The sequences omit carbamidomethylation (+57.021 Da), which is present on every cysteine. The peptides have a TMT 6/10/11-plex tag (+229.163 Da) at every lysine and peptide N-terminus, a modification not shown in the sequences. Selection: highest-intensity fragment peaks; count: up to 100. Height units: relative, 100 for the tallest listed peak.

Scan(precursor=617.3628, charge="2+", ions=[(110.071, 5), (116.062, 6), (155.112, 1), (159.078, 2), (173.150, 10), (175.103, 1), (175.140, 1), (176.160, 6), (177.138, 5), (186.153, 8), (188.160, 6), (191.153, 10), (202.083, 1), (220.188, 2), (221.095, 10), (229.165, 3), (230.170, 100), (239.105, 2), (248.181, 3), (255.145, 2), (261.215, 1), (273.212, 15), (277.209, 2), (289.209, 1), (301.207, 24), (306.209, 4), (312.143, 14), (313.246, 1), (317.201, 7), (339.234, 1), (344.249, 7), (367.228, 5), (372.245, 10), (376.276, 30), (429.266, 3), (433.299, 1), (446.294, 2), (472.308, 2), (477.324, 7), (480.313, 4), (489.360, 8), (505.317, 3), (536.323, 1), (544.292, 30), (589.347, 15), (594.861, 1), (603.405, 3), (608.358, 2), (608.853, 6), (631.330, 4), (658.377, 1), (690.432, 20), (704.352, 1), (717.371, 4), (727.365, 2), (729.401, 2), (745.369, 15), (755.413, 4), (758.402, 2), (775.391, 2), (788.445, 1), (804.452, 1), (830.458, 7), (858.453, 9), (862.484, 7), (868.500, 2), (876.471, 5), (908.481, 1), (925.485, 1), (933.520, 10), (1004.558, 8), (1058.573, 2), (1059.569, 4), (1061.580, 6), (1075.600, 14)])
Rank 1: AAGDSNLK
Confidence: 0.99
Modifications: only the fixed ones
Molecular formula: C47[13C]8H94N12[15N]2O17
Theoretical neutral mass: 1232.7130 Da
Mass error: -1.6 ppm
Explained intensity: 60%
Bonds covered: 7 of 7
Source protein: Aldehyde dehydrogenase X, mitochondrial (ALDH1B1, P30837)
Peaks accounted for:
intact tag	230.170
a1	273.212
b1	301.207
a2	344.249
b2	372.245
y1	376.276
b3	429.266
y2	489.360
b4	544.292
y3	603.405
parent-H2O++	608.358
parent-NH3++	608.853
b5	631.330
y4	690.432
a6	717.371
b6-H2O	727.365
b6	745.369
a7	830.458
b7	858.453
y6	862.484
y7	933.520

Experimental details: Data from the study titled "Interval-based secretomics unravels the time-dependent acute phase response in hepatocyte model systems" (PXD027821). Sample source (organism): Homo sapiens. Sample details: material: secretome (cell culture supernatant). Digested with trypsin. Instrument of acquisition: Q Exactive.